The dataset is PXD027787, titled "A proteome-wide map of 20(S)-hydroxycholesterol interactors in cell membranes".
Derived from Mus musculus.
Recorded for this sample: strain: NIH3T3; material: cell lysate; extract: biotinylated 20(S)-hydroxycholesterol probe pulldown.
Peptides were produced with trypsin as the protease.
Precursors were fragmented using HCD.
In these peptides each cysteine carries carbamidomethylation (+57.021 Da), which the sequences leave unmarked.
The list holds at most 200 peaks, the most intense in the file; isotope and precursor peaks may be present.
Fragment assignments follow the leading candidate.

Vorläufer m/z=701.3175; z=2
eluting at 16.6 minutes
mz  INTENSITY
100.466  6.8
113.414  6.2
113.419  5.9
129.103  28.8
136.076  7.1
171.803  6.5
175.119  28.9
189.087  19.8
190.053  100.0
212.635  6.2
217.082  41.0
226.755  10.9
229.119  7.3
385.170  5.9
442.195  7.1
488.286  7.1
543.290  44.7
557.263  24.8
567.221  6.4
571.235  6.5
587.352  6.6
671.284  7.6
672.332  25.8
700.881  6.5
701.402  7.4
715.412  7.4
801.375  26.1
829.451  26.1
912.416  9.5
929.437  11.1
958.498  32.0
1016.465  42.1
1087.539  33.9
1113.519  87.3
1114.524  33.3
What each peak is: y(1) +R at 175.12; y(5) at 543.29; y(6) +E at 672.33; y(7) +E at 801.38; y(8) +Q at 929.44; y(9) +S at 1016.47; y(10) +P at 1113.52; y(10)^2 at 557.26; b(1) +(ac)-M(ox) at 190.05; y(8)-NH3 at 912.42; internal PSQE at 442.20; internal PSQEE at 571.24; y(10) 13C at 1114.52
Potential peptides:
1) (ac)-M(ox)VPSQEEPAAER (confidence 99%)
Molecular formula: C57H92N16O23S | Mass error: -2.7 ppm | Intensity explained: 60% | Bonds covered: 8 of 11 | Source protein: Monocarboxylate transporter 10 (Slc16a10, Q3U9N9) | Taxon: Mus musculus | Measured neutral mass: 1400.620 Da